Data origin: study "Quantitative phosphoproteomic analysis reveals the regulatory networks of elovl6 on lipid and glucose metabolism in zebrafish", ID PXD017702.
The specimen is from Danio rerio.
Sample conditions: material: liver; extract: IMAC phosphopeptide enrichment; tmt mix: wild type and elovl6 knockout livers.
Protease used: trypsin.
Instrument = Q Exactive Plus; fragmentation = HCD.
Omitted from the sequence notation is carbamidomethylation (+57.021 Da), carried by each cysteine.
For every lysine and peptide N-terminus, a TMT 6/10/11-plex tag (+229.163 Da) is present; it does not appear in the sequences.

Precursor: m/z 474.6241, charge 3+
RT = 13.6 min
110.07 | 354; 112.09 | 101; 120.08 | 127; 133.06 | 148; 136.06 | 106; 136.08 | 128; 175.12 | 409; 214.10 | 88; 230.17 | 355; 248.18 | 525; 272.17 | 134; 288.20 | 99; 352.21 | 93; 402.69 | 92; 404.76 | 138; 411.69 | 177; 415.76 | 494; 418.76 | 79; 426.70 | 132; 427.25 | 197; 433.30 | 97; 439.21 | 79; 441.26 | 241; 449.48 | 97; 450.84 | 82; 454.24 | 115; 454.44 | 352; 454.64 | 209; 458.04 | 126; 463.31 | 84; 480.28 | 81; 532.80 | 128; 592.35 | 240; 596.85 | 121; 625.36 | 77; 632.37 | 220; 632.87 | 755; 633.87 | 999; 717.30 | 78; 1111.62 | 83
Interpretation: GKADESK
Confidence: 0.80
Other contenders: -
Precursor neutral mass: 1420.850 Da
Peak assignments:
110.07 | 354 (n/a); 112.09 | 101 (n/a); 120.08 | 127 (n/a); 133.06 | 148 (n/a); 136.06 | 106 (n/a); 136.08 | 128 (n/a); 175.12 | 409 (n/a); 214.10 | 88 (n/a); 230.17 | 355 (intact tag); 248.18 | 525 (n/a); 272.17 | 134 (n/a); 288.20 | 99 (n/a); 352.21 | 93 (n/a); 402.69 | 92 (n/a); 404.76 | 138 (n/a); 411.69 | 177 (n/a); 415.76 | 494 (b4 2+); 418.76 | 79 (n/a); 426.70 | 132 (n/a); 427.25 | 197 (n/a); 433.30 | 97 (n/a); 439.21 | 79 (n/a); 441.26 | 241 (n/a); 449.48 | 97 (n/a); 450.84 | 82 (n/a); 454.24 | 115 (n/a); 454.44 | 352 (n/a); 454.64 | 209 (n/a); 458.04 | 126 (n/a); 463.31 | 84 (y2); 480.28 | 81 (b5 2+); 532.80 | 128 (n/a); 592.35 | 240 (y3); 596.85 | 121 (n/a); 625.36 | 77 (n/a); 632.37 | 220 (n/a); 632.87 | 755 (n/a); 633.87 | 999 (n/a); 717.30 | 78 (n/a); 1111.62 | 83 (n/a)